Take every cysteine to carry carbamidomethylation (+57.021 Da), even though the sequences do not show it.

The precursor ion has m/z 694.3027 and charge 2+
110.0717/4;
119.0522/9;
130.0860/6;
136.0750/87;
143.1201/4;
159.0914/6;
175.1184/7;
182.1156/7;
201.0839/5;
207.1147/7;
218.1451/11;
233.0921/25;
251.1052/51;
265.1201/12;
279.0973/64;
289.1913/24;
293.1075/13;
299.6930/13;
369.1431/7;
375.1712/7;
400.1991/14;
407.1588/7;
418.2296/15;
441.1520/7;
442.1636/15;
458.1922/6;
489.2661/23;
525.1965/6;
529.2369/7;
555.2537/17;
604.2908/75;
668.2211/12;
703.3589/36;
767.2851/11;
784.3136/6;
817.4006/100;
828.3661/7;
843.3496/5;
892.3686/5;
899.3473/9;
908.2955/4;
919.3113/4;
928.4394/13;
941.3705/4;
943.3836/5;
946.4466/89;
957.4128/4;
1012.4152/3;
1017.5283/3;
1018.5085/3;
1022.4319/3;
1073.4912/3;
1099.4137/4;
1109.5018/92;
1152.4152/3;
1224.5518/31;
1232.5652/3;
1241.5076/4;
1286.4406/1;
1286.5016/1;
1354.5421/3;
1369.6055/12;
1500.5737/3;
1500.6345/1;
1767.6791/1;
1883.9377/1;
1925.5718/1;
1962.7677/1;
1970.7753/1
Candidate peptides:
- YDYENVDAEAAK: 99%
Modified residues: none
Elemental formula: C60H86N14O24
Calculated mass: 1386.5939 Da
Precursor mass error: -2.2 ppm
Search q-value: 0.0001
Order taken from the database: none
Fragment assignments: 130.0860 -> y1-NH3, 136.0750 -> immonium Y, 251.1052 -> a2, 279.0973 -> b2, 289.1913 -> y3, 400.1991 -> y8-H2O++, 407.1588 -> internal-YEN, 418.2296 -> y4, 442.1636 -> b3, 489.2661 -> y5, 555.2537 -> y10++, 604.2908 -> y6, 668.2211 -> b5-NH3, 703.3589 -> y7, 767.2851 -> b6-NH3, 784.3136 -> b6, 817.4006 -> y8, 899.3473 -> b7, 928.4394 -> y9-H2O, 946.4466 -> y9, 1099.4137 -> b9, 1109.5018 -> y10, 1224.5518 -> y11, 1241.5076 -> b11

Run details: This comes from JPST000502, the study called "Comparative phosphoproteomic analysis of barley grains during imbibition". Sample conditions: organism: Hordeum vulgare; strain: Golden Promise; material: embryo; extract: phosphopeptide enrichment (HAMMOC, titania). The digesting enzyme was trypsin. These spectra were measured on TripleTOF 5600.